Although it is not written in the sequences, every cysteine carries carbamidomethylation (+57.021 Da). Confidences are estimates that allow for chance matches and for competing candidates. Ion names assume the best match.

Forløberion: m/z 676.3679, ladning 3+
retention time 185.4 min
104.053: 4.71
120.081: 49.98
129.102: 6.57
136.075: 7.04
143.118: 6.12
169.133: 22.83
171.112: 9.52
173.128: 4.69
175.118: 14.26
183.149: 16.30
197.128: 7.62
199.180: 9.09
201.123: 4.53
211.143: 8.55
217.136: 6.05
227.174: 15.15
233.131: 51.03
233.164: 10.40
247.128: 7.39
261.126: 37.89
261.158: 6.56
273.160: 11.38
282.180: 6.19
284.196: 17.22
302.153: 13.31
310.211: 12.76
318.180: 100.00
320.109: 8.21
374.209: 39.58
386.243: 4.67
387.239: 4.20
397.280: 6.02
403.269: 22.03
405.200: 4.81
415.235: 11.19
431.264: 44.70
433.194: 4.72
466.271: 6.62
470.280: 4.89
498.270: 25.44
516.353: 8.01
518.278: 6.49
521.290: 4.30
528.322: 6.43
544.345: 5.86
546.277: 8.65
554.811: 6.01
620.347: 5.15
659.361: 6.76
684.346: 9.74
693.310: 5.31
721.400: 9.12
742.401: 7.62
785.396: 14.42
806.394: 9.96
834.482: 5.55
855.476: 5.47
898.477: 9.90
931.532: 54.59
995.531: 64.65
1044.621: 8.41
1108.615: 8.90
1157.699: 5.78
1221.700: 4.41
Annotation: y1 at 175.118, y4 at 521.290, y5 at 684.346, y6 at 785.396, y7 at 898.477, y8 at 995.531, y8++ at 498.270, y9 at 1108.615, y9++ at 554.811, y10 at 1221.700, b2 at 261.126, b3 at 374.209, b6 at 693.310, b7 at 806.394, y5-CH4SO at 620.347, y6-CH4SO at 721.400, y7-CH4SO at 834.482, y8-CH4SO++ at 466.271, y9-CH4SO at 1044.621, y10-CH4SO at 1157.699, y16-H2O++ at 931.532, b2-CH4SO at 197.128, b3-CH4SO at 310.211, b7-CH4SO at 742.401, b8-CH4SO at 855.476, a2 at 233.131, internal GLL at 284.196, internal MGL at 302.153, internal MMG at 320.109, internal GLLL at 397.280, internal MGLL at 415.235, internal LMMG at 433.194, imm M at 104.053, imm Y at 136.075
Best candidate: M(ox)LLMMGLLLPLTYAM(ox)KR
Conf.: confident, 99%
Mods: oxidation on M1 and oxidation on M15 | Molecular formula: C91H159N21O22S4 | Mass error: -1.6 ppm | Organism: Mus musculus | Precursor neutral mass: 2026.082 Da

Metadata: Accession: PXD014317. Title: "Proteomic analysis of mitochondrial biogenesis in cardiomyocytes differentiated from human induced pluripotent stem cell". Species in the dataset: Homo sapiens and Mus musculus. Recorded for this sample: material: heart; time: adult (90 days); extract: mitochondria-enriched protein extract. Enzymatic digestion was performed using trypsin. Instrument = Q Exactive.